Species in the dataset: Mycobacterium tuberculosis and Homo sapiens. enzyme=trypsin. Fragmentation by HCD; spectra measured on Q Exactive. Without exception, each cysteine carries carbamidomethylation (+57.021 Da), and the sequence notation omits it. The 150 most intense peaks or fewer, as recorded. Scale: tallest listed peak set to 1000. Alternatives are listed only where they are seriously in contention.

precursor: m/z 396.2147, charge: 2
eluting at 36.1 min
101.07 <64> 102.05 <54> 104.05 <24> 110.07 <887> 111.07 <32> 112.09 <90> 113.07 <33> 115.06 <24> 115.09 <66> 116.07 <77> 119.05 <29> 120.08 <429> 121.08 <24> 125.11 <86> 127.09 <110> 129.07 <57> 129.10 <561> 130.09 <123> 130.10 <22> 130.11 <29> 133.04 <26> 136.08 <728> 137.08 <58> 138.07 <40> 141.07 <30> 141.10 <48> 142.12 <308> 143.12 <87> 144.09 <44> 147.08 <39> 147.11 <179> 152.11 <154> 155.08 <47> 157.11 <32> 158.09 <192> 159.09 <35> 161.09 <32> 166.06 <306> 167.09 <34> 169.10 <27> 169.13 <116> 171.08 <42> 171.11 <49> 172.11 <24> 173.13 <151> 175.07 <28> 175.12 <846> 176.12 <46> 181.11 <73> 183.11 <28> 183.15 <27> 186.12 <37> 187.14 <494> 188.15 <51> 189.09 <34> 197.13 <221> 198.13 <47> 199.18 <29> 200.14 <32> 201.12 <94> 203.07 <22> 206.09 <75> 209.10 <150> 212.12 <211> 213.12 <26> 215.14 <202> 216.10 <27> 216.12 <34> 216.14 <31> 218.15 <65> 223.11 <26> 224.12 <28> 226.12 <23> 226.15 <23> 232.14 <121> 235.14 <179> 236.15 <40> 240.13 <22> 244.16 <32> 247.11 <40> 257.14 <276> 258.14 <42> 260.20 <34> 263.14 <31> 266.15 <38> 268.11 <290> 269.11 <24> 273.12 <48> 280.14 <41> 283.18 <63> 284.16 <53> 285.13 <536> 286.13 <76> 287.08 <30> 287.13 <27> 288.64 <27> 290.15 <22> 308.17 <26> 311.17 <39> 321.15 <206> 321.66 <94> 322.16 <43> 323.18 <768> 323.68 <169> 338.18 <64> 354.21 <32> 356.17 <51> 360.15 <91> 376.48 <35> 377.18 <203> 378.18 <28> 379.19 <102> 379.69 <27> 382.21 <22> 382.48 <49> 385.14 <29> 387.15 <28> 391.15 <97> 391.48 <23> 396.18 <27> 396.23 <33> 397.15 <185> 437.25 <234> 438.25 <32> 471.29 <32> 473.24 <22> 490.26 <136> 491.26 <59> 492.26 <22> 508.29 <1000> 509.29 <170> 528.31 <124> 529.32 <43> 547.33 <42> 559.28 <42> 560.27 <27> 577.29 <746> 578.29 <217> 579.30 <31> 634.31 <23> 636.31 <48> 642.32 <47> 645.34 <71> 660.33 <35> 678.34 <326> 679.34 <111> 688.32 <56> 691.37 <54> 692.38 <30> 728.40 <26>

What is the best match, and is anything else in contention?
#1 LTSLSDR: confident

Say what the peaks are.
175.12 -> y1+ | 290.15 -> y2+ | 377.18 -> y3+ | 490.26 -> y4+ | 577.29 -> y5+ | 678.34 -> y6+ | 215.14 -> b2+ | 157.11 -> y1-H2O+ | 158.09 -> y1-NH3+ | 273.12 -> y2-NH3+ | 360.15 -> y3-NH3+ | 473.24 -> y4-NH3+ | 559.28 -> y5-H2O+ | 560.27 -> y5-NH3+ | 280.14 -> y5-H2O++ | 660.33 -> y6-H2O+ | 197.13 -> b2-H2O+ | 284.16 -> b3-H2O+ | 187.14 -> a2+ | 112.09 -> imm R-NH3 | 176.12 -> y1+ isotope | 188.15 -> a2+ isotope | 198.13 -> b2-H2O+ isotope | 216.14 -> b2+ isotope | 378.18 -> y3+ isotope | 491.26 -> y4+ isotope | 578.29 -> y5+ isotope | 579.30 -> y5+ 2nd isotope | 679.34 -> y6+ isotope

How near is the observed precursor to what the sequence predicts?
Theoretical m/z 396.2165; mass error -4.6 ppm.

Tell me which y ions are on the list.
y1, y2, y3, y4, y5 and y6.

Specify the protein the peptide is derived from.
Complement C4-A (C4A, P0C0L4, Homo sapiens), residues 1504 to 1510 (shared; other genes: 1).